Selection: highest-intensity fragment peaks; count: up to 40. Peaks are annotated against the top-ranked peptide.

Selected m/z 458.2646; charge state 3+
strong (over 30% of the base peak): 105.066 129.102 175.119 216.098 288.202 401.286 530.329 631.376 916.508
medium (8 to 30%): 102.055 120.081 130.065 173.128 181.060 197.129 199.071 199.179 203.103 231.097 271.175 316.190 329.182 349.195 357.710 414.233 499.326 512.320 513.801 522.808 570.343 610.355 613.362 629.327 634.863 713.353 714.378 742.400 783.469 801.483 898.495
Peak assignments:
102.055 → E immonium
175.119 → y1
199.071 → b2-NH3
203.103 → int TE-CO
216.098 → b2
231.097 → int TE
271.175 → y2-NH3
288.202 → y2
316.190 → y5++
329.182 → b3
401.286 → y3
414.233 → int IKDG
512.320 → y4-H2O
513.801 → y9-H2O++
522.808 → y9++
530.329 → y4
570.343 → y10-H2O++
613.362 → y5-H2O
629.327 → b6
631.376 → y5
634.863 → y11-NH3++
783.469 → y7-H2O
801.483 → y7
898.495 → y8-H2O
916.508 → y8
Candidate: SQIKDGLTEILR
Confidence: 0.99
Close rivals: none
Mods: none
Molecular formula: C59H105N17O20
Theoretical neutral mass: 1371.7722 Da
Share of listed intensity explained: 69%
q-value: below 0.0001
Protein match: YloU (BATR1942_05710, A0ABM5LWK9)
Location: 40-51
Organism: Bacillus atrophaeus
Order taken from the database: S1-Q2

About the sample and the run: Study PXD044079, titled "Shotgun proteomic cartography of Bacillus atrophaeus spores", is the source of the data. This sample is of Bacillus atrophaeus ATCC 9372 origin. Recorded for this sample: strain: ATCC 9372; material: spores; extract: SDS-PAGE single band, trypsin digest. The sample was digested using trypsin. Note that the instrument was Q Exactive HF.